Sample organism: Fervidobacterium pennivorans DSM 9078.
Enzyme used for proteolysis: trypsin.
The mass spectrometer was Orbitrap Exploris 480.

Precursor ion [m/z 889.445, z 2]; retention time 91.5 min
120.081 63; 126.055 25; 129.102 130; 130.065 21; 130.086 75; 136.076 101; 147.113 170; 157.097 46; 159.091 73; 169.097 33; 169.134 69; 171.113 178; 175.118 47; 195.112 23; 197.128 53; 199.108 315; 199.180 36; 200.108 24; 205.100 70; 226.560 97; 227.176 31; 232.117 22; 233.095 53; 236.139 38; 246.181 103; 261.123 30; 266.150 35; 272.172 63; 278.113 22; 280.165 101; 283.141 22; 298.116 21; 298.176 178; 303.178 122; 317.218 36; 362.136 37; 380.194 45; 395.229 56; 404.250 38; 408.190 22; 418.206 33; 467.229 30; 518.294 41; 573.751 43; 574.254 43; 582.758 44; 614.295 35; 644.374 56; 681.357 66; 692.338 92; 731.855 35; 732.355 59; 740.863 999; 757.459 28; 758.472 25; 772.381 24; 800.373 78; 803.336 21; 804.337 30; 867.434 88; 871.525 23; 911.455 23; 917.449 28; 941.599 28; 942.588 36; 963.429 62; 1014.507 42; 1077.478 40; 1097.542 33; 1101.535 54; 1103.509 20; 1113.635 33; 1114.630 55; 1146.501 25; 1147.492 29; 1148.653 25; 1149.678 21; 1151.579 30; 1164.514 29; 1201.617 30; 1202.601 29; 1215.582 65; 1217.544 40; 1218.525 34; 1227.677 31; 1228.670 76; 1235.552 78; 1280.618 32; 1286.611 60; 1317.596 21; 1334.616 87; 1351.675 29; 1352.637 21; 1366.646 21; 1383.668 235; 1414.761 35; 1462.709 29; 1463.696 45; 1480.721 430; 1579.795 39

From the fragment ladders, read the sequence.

The neutral mass of the precursor (m/z 889.445, 2+) is 1776.875 Da.

y ladder, starting at 19.018 for water plus a proton, read from the C-terminus:
y1 147.113: +128.095 = K
y2 246.181: +99.068 = V
y3 317.218: +71.037 = A
y4 404.250: +87.032 = S
y5 518.294: +114.044 = N
y6 681.357: +163.063 = Y
y7 867.434: +186.077 = W
y8 1014.507: +147.073 = F
y9 1101.535: +87.028 = S
y10 1215.582: +114.047 = N
y11 1286.611: +71.029 = A
y12 1383.668: +97.057 = P
y13 1480.721: +97.053 = P
y14 1579.795: +99.074 = V
Last y ion to whole peptide (MH+): 198.09 = tentatively P + T, order unknown

b ladder as read from the N-terminus, with a proton (1.007) as the base:
b2 199.108: +198.101 = tentatively P + T, order unknown
b3 298.176: +99.068 = V
b4 395.229: +97.053 = P
b ion 911.455: +516.226 = unidentified residues
b ion 1097.542: +186.087 = W

Partial sequence: {198.101}VPPANSFWYNSAVK.

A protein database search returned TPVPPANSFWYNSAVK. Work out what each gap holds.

198.101 = TP (calculated 198.100)
Peptide mass: 1776.884 Da (calculated).

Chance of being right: 0.99
Interpreted peaks: 120.08 = imm F; 129.10 = y1-H2O+; 130.09 = y1-NH3+; 136.08 = imm Y; 147.11 = y1+; 159.09 = imm W; 169.10 = int PA; 169.13 = int PV-CO; 171.11 = a2+; 195.11 = int PP; 197.13 = int PV; 199.11 = b2+; 246.18 = y2+; 266.15 = int PPA; 278.11 = int YN; 280.17 = b3-H2O+; 283.14 = int PAN; 298.18 = b3+; 317.22 = y3+; 380.19 = int PPAN; 395.23 = b4+; 404.25 = y4+; 518.29 = y5+; 614.30 = int PPANSF; 681.36 = y6+; 692.34 = y12++; 731.86 = y13-H2O++; 732.36 = y13-NH3++; 740.86 = y13++; 867.43 = y7+; 911.46 = b9+; 1014.51 = y8+; 1097.54 = b10+; 1101.54 = y9+; 1215.58 = y10+; 1286.61 = y11+; 1366.65 = y12-NH3+; 1383.67 = y12+; 1462.71 = y13-H2O+; 1463.70 = y13-NH3+; 1480.72 = y13+; 1579.80 = y14+